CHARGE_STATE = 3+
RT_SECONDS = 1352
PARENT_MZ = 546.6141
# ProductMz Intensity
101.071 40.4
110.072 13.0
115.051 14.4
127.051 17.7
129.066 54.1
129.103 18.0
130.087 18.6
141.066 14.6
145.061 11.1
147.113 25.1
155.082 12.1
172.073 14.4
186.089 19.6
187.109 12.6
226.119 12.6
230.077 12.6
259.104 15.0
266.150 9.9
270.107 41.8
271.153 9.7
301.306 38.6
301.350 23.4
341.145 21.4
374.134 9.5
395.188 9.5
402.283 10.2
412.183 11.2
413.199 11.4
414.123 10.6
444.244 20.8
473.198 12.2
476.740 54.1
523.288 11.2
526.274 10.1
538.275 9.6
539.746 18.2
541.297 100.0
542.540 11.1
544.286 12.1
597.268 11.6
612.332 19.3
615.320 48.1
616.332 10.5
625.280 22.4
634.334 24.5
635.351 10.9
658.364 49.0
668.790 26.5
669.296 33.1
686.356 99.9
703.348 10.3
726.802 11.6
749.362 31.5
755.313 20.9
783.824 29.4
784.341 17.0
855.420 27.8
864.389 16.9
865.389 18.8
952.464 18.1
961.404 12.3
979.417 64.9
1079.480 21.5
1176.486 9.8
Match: RQSATAAPGDAAPPAEK [confident, 99%]
Modified residues: none | Formula: C68H112N22O25 | Precursor error: +2.2 ppm | Share of listed intensity explained: 47% | Cleavages seen: 8 of 16 | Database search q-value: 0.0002 | Organism: Mus musculus | Residues the ladder does not order: R1-T5, G9-A11, P14-E16
Peak identities: 101.071 immonium Q, 129.103 y1-H2O, 130.087 y1-NH3, 147.113 y1, 226.119 int. APG, 266.150 int. APP, 270.107 int. PGD, 271.153 y5^2, 341.145 int. APGD, 412.183 int. PGDAA, 444.244 y4, 476.740 y10^2, 523.288 y5-H2O, 526.274 b5-H2O, 541.297 y5, 544.286 b5, 612.332 y6, 615.320 b6, 658.364 a7, 686.356 b7, 855.420 y9, 952.464 y10

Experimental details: Sample organism: Mus musculus. Conditions of this sample: strain: C57BL/10J; extract: SDS lysate, MED FASP LysC and trypsin digest. The proteins had been digested by trypsin. The peptide ions were fragmented by HCD; the mass spectrometer was Q Exactive HF.